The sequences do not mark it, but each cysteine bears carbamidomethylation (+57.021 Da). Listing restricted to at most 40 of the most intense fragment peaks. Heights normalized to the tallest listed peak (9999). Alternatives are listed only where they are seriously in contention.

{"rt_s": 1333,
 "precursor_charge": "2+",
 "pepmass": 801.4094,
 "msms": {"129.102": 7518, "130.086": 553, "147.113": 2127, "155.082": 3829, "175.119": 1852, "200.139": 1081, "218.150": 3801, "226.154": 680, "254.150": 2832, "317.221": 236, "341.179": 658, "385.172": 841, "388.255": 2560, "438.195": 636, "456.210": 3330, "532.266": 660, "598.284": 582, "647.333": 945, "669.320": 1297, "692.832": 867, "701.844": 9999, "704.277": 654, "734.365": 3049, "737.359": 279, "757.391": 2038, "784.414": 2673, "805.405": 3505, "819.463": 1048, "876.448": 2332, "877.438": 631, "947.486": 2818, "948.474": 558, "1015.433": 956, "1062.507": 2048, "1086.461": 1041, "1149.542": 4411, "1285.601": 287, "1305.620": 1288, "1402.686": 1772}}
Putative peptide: KAPGVSDAAASGSDAVAK
Match probability: 99%
Modified residues: none
Chemical formula: C66H112N20O26
Theoretical neutral mass: 1600.8057 Da
Precursor error: -0.9 ppm
Bond coverage: 14 of 17
Organism: Leishmania mexicana
Observed mass: 1600.804 Da
Stretches of unproven order: G4-V5, G12-D14
Labelled peaks: 147.113: y1, 218.150: y2, 317.221: y3, 388.255: y4, 647.333: y7, 734.365: y8, 805.405: y9, 876.448: y10, 947.486: y11, 1062.507: y12, 1149.542: y13, 1305.620: y15, 1402.686: y16, 701.844: y16^2, 737.359: y17^2, 200.139: b2, 1285.601: b15, 692.832: b16^2, 129.102: y1-H2O, 130.086: y1-NH3, 155.082: internal-PG, 254.150: internal-PGV, 341.179: internal-PGVS, 456.210: internal-PGVSD

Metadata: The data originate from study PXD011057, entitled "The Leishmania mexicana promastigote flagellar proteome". The sample originates from Leishmania mexicana MHOM/GT/2001/U1103. Calcium shock and shearing, sucrose gradient centrifugation, 1% octylglucoside soluble/insoluble split; SDS-PAGE lanes cut into eight gel slices, TCEP/iodoacetamide, PNGase F deglycosylation, trypsin digestion, C18 desalting; Ultimate 3000 RSLCnano coupled to Q Exactive Orbitrap. Sample conditions: run type: fraction series; time: promastigote stage; material: deflagellated cell bodies; extract: detergent-soluble (1% octylglucoside supernatant); fraction: gel slice 3. Digestion: trypsin. Data were collected on Q Exactive.